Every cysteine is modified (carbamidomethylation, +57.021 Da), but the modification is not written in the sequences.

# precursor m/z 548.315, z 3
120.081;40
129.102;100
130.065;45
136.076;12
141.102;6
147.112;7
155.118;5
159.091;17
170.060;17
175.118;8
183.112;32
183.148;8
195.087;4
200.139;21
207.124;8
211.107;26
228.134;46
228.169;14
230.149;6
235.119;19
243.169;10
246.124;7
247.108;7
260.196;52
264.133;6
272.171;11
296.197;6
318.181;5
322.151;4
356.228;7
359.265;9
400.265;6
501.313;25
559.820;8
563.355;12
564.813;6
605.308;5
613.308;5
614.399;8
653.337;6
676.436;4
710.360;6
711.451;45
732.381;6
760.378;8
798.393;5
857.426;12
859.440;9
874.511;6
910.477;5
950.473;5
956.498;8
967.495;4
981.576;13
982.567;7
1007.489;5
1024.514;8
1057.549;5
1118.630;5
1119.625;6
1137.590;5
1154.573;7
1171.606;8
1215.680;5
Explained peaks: 260.196 y2, 359.265 y3, 563.355 y5, 676.436 y6, 981.576 y9, 1118.630 y10, 559.820 y10++, 1215.680 y11, 228.134 b2, 967.495 b9, 1137.590 b11, 243.169 y2-NH3, 211.107 b2-NH3, 950.473 b9-NH3, 200.139 a2, 318.181 int FLG, 322.151 int SPH, 653.337 int PHGTFL, 120.081 imm(F), 1119.625 y10 M+1
Call: LNLSPHGTFLGFVKL
Posterior probability: 99%
Other possibilities: n/a
Theoretical neutral mass: 1641.9243 Da
Explained intensity: 34%
Backbone bonds with an ion: 9 of 14
Stretches of unproven order: L1-N2, L3-S4, G7-F9, K14-L15

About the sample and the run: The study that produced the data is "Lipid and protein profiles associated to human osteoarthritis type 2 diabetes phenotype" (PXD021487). The sample comes from Homo sapiens. Sample details: material: cartilage tissue; clinical group: osteoarthritis; extract: tryptic peptide digest. The protein sample was treated with trypsin for digestion. MS/MS on Q Exactive, fragmentation by HCD.